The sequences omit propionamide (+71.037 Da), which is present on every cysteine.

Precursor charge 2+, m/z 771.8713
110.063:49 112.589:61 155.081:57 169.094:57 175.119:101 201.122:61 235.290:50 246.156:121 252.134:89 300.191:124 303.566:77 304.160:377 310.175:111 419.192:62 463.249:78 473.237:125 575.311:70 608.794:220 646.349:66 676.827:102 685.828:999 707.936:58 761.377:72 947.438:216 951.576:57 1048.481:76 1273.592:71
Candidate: ATPGPATGEDATVEAR 99%
Formula: C63H103N19O26 | Monoisotopic mass: 1541.7322 Da | Error: -2.7 ppm | Share of listed intensity explained: 64% | Cleavages seen: 10 of 15 | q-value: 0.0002 | Protein match: Cardiolipin synthase (CMP-forming) (CRLS1, A5PJS7) | Residues: 75-90 | Protein's organism: Bos taurus | Order not fixed by the main ion series: A1-T2, P5-A6, G8-E9, T12-E14
Identified fragments: 685.828 y14++ | 608.794 y12++ | 947.438 y9+ | 246.156 y2+ | 676.827 y14-H2O++ | 175.119 y1+ | 252.134 b3-H2O+ | 1048.481 y10+ | 761.377 y7+ | 1273.592 y13+ | 575.311 y5+ | 646.349 y6+ | 201.122 int(TV) | 155.081 b2-H2O+

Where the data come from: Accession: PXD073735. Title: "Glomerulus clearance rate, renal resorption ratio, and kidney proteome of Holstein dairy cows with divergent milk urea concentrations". Organism: Bos taurus. Sample details: strain: German Holstein; material: kidney cortex and medulla; medium: total mixed ration, 15% crude protein. Protease used: trypsin. MS/MS acquired on Q Exactive HF.